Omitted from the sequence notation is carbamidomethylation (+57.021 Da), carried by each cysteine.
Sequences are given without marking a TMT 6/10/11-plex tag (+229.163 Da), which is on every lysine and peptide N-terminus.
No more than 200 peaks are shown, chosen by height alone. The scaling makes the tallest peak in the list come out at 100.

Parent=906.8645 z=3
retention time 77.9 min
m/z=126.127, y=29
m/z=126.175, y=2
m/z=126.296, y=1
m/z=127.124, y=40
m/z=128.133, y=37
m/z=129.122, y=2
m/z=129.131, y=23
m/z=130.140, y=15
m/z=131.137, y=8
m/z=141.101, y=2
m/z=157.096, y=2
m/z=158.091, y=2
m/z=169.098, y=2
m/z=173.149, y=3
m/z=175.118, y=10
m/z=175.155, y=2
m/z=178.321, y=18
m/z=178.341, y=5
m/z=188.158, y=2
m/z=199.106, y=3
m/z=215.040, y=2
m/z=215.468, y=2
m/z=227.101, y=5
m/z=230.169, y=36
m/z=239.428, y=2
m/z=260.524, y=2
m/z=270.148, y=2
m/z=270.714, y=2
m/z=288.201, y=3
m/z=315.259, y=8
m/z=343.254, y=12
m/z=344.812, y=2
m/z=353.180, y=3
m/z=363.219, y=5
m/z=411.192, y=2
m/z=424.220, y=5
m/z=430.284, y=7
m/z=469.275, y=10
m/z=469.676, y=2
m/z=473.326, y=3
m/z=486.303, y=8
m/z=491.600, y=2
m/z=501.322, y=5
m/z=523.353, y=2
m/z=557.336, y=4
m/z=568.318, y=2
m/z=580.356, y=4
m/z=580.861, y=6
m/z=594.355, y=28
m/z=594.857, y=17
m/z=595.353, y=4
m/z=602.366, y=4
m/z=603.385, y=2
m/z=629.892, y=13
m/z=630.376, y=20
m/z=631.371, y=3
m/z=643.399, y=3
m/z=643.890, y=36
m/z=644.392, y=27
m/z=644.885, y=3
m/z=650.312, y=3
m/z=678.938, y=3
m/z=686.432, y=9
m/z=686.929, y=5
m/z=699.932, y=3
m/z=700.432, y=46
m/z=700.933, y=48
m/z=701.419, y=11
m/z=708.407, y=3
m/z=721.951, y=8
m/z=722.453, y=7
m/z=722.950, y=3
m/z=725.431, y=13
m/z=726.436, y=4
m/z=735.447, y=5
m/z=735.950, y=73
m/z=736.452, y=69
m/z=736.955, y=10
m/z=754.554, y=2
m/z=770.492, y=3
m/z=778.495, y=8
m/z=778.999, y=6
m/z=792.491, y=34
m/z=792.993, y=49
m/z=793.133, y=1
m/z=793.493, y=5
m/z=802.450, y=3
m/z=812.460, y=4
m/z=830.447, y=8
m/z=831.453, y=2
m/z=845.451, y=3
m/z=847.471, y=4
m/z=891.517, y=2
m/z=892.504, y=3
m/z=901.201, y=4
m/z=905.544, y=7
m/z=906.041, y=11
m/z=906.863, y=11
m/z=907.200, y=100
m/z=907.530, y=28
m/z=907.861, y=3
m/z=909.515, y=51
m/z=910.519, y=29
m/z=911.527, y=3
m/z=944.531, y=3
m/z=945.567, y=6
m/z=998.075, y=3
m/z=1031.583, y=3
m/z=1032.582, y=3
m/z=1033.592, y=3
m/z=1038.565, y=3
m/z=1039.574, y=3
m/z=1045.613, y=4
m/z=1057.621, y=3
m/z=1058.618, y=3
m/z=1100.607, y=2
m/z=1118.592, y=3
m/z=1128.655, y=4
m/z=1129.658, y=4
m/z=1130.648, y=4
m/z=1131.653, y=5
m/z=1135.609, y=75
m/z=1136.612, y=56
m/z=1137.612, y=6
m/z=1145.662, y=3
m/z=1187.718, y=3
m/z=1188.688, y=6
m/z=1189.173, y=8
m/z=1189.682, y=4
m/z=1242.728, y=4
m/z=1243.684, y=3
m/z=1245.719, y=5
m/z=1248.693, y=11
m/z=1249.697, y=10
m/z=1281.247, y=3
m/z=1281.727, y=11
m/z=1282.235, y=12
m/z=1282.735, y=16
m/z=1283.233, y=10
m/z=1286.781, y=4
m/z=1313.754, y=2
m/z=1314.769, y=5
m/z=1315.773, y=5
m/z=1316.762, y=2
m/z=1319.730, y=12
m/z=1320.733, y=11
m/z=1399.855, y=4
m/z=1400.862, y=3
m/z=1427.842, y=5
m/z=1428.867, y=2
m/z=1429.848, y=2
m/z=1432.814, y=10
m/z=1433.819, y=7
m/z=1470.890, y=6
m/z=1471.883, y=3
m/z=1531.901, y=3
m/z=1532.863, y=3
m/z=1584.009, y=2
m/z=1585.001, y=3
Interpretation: LSAEAEKVLALPEPSPAAPTLR (very strong, 99%)
Chemical formula: C117[13C]8H210N28[15N]2O36
Theoretical neutral mass: 2717.5733 Da
Explained intensity: 67%
Bond coverage: 17 of 21
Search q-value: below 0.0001
Measured neutral mass: 2717.572 Da
Annotated peaks: [(175.118, "y1"), (288.201, "y2"), (486.303, "y4"), (557.336, "y5"), (725.431, "y7"), (363.219, "y7++"), (812.460, "y8"), (909.515, "y9"), (1038.565, "y10"), (1135.609, "y11"), (1248.693, "y12"), (1319.730, "y13"), (1432.814, "y14"), (1531.901, "y15"), (343.254, "b1"), (430.284, "b2"), (501.322, "b3"), (830.447, "b6"), (594.355, "b7++"), (1286.781, "b8"), (643.890, "b8++"), (1399.855, "b9"), (700.432, "b9++"), (1470.890, "b10"), (735.950, "b10++"), (792.491, "b11++"), (158.091, "y1-NH3"), (469.275, "y4-NH3"), (708.407, "y7-NH3"), (1118.592, "y11-NH3"), (315.259, "a1"), (473.326, "a3"), (802.450, "a6"), (906.863, "prec+++"), (141.101, "internal-PA-CO"), (169.098, "internal-PA"), (199.106, "internal-PT"), (227.101, "internal-PE"), (353.180, "internal-PSPA"), (424.220, "internal-PSPAA"), (230.169, "whole tag"), (126.127, "reporter"), (127.124, "reporter"), (128.133, "reporter"), (129.131, "reporter"), (130.140, "reporter"), (131.137, "reporter"), (594.857, "b7++ iso1"), (595.353, "b7++ iso2"), (644.392, "b8++ iso1"), (700.933, "b9++ iso1"), (726.436, "y7 iso1"), (736.452, "b10++ iso1"), (736.955, "b10++ iso2"), (792.993, "b11++ iso1"), (793.493, "b11++ iso2"), (831.453, "b6 iso1"), (910.519, "y9 iso1"), (911.527, "y9 iso2"), (1039.574, "y10 iso1"), (1136.612, "y11 iso1"), (1137.612, "y11 iso2"), (1249.697, "y12 iso1"), (1320.733, "y13 iso1"), (1400.862, "b9 iso1"), (1433.819, "y14 iso1"), (1471.883, "b10 iso1")]

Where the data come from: In terms of species, the sample is from Homo sapiens. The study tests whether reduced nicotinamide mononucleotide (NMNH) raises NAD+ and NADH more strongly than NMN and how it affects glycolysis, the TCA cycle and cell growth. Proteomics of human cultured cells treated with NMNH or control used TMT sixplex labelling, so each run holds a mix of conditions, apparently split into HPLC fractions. The protease here was trypsin. Instrument: Orbitrap Fusion Lumos (fragmentation by HCD).